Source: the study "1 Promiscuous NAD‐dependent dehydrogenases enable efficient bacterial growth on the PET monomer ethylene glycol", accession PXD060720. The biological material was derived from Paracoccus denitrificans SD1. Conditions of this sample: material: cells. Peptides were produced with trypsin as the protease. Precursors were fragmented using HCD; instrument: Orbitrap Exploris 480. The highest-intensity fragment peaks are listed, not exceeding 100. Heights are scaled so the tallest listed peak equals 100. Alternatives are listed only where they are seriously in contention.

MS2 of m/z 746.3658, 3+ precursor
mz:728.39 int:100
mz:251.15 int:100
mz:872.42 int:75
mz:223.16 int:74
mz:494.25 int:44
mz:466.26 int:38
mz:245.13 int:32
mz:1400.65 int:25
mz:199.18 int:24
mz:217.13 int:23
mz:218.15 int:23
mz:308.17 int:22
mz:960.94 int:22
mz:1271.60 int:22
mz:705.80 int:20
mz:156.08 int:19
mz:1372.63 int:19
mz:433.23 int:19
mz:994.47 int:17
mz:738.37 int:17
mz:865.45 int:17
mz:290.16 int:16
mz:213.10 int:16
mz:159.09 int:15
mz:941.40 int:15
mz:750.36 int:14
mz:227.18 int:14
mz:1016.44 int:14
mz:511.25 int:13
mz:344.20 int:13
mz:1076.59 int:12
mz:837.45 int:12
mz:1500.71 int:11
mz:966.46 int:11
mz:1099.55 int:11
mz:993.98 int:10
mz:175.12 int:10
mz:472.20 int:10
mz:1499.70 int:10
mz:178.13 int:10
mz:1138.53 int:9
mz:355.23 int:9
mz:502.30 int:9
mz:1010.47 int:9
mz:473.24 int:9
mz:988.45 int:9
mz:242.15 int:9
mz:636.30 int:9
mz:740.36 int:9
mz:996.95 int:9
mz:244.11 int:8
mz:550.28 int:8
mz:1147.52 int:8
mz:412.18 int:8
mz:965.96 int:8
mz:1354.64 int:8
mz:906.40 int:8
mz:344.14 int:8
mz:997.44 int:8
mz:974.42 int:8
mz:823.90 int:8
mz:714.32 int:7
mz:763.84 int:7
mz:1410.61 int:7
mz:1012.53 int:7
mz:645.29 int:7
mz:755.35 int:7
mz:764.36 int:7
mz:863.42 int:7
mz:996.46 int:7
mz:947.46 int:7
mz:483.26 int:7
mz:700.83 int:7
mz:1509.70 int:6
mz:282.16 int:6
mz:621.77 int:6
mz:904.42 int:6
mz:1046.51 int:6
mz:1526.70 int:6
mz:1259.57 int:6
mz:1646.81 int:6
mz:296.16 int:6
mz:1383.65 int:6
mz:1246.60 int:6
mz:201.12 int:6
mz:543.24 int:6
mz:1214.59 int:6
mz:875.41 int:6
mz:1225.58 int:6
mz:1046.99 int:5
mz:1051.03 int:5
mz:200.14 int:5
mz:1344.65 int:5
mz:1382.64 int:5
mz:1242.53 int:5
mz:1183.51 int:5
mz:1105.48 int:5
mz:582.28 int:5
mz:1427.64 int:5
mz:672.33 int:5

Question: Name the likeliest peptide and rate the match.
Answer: HLGWPFVEGDSFHPEANVAK (0.99)

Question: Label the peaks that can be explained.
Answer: y_7 = 728.39 | b_2 = 251.15 | y_16++ = 872.42 | a_2 = 223.16 | b_4 = 494.25 | a_4 = 466.26 | internal PF = 245.13 | y_13 = 1400.65 | internal PF-CO = 217.13 | y_2 = 218.15 | b_3 = 308.17 | b_17++ = 960.94 | y_12 = 1271.60 | b_12 = 1372.63 | y_8++ = 433.23 | y_18++ isotope = 994.47 | b_6 = 738.37 | y_8 = 865.45 | b_3-H2O = 290.16 | imm W = 159.09 | y_14++ = 750.36 | internal PEANV = 511.25 | internal PFV = 344.20 | b_7 = 837.45 | y_14 isotope = 1500.71 | y_10 = 1099.55 | y_18++ = 993.98 | y_14 = 1499.70 | b_10 = 1138.53 | y_5 = 502.30 | b_18++ = 1010.47 | internal PFVE = 473.24 | y_12++ = 636.30 | prec-H2O+++ = 740.36 | internal GW = 244.11 | y_10++ = 550.28 | internal PEAN = 412.18 | b_12-H2O = 1354.64 | y_15++ = 823.90 | y_9 = 1012.53 | internal PFVEGD = 645.29 | b_13++ = 755.35 | y_16-H2O++ = 863.42 | y_13++ = 700.83 | b_13 = 1509.70 | y_15 = 1646.81 | b_5++ = 296.16 | y_13-H2O isotope = 1383.65 | y_2-NH3 = 201.12 | y_11 = 1214.59 | b_11 = 1225.58 | y_2-H2O = 200.14 | y_13-H2O = 1382.64

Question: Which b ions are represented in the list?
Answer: b2, b3, b4, b5, b6, b7, b10, b11, b12, b13, b17 and b18.

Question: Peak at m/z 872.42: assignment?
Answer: It is y_16++ at m/z 872.42: the last 16 residues (PFVEGDSFHPEANVAK), charge 2+.

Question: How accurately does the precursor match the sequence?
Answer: Compared with the calculated m/z (746.3640), the error amounts to +2.4 ppm.

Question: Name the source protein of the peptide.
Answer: Gluconokinase (Pden_2932, A1B672), residues 24 to 43.